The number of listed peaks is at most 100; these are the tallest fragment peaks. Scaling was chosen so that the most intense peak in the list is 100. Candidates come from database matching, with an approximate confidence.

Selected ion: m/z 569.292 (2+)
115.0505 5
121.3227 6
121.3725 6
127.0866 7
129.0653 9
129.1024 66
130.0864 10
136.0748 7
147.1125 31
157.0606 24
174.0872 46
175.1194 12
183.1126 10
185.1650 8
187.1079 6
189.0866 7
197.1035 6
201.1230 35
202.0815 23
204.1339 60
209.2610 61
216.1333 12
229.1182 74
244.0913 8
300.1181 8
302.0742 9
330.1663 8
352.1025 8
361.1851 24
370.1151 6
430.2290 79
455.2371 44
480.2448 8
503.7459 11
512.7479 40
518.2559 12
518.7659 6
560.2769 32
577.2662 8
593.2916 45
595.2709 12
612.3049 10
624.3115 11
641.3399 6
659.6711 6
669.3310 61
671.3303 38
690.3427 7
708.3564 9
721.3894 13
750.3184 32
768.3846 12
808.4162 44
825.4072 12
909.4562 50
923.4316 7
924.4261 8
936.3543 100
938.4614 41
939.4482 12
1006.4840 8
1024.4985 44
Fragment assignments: 147.1125 = y1 +K; 204.1339 = y2 +G; 430.2290 = y4 +PE; 593.2916 = y5 +Y; 721.3894 = y6 +K; 808.4162 = y7 +S; 455.2371 = y8++ +T; 1024.4985 = y9 +D; 512.7479 = y9++; 229.1182 = b2 +ID; 330.1663 = b3 +T; 708.3564 = b6 +SKY; 129.1024 = y1-H2O; 130.0864 = y1-NH3; 187.1079 = y2-NH3; 1006.4840 = y9-H2O; 503.7459 = y9-H2O++; 690.3427 = b6-H2O; 201.1230 = a2; 189.0866 = int(TS); 216.1333 = int(SK); 480.2448 = int(TSKY); 136.0748 = imm(Y)
Interpretation: IDTSKYPEGK, 99%
Modified residues: none
Elemental formula: C50H80N12O18
Bonds covered: 8 of 9
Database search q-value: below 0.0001
From protein: Small conserved membrane protein (BSQ49_10780, A0A3Q8CMP1)
Protein positions: 3-12
Order not fixed by the main ion series: P7-E8

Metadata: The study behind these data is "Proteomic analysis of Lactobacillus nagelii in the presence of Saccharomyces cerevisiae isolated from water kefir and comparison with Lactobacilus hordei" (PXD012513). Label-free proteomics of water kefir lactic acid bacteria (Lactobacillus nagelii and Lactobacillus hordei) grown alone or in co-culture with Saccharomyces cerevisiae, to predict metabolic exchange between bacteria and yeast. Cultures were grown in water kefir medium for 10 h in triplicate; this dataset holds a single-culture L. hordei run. Digest: trypsin. Fragment spectra were generated by HCD and measured on Q Exactive HF.